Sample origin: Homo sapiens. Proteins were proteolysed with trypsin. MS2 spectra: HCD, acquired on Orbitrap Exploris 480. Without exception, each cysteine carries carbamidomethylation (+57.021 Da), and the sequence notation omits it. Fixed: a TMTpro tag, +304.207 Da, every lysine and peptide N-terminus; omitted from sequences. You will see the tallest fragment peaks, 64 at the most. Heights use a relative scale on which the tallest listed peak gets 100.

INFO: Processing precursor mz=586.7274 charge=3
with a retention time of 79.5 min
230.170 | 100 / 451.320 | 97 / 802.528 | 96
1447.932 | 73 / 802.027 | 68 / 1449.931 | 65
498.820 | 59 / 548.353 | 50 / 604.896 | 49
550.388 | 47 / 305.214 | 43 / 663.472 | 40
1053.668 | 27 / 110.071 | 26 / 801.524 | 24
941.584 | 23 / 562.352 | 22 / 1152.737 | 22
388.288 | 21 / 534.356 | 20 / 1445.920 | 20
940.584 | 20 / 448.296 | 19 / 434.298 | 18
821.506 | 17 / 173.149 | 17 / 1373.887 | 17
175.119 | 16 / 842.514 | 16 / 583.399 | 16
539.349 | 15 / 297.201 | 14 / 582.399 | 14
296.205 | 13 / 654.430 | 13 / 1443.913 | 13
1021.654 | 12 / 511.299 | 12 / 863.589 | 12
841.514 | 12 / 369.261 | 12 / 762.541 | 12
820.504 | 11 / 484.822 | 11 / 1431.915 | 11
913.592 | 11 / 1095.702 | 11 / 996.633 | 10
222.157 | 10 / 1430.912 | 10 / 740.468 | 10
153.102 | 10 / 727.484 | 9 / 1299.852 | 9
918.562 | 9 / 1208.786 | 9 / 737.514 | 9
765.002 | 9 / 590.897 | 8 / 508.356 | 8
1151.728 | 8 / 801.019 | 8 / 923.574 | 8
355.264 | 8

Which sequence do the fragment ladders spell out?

Precursor neutral mass is 1757.160 Da (m/z 586.7274, charge state 3+).

Take water plus a proton (19.018) as the start and read the y series from the C-terminus:
y1 451.320: +432.302 = K(+304.21)
y2 550.388: +99.068 = V
y3 663.472: +113.084 = L/I
y4 762.541: +99.069 = V
y5 863.589: +101.048 = T
y7 1021.654: +158.065 = a gap that fits A + S, or G + T (order open)
MH+ minus the last y ion: 736.51 = K(+304.21) with the terminal +304.21

b series, N-terminal residue first, counted from a proton (1.007):
b1 737.514: +736.507 = K(+304.21) with the terminal +304.21
b? 996.633: +259.119 = a gap that fits C(+57.02) + V, or M + Q (order open)
b? 1095.702: +99.069 = V
b? 1208.786: +113.084 = L/I
From the last b ion up to MH+ less water: 531.37 = a gap that fits K(+304.21) + V (order open)

These singly charged ions give only part of the sequence: K[158.065 Da]TVLVK. Read L as L or I.

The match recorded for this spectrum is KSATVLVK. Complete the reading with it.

Gap 158.065 -> SA (158.069)
Calculated mass 1757.160 Da; observed 1757.160 Da.

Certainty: high, 99%
Peak annotations: 451.320 = y1, 498.820 = b4^2, 548.353 = b5^2, 604.896 = b6^2, 550.388 = y2, 305.214 = tag ion, 663.472 = y3, 448.296 = b3^2, 539.349 = b5-H2O^2, 654.430 = b7^2, 1021.654 = y7, 863.589 = y5, 369.261 = b1^2, 762.541 = y4, 1095.702 = b5, 996.633 = b4, 1208.786 = b6, 737.514 = b1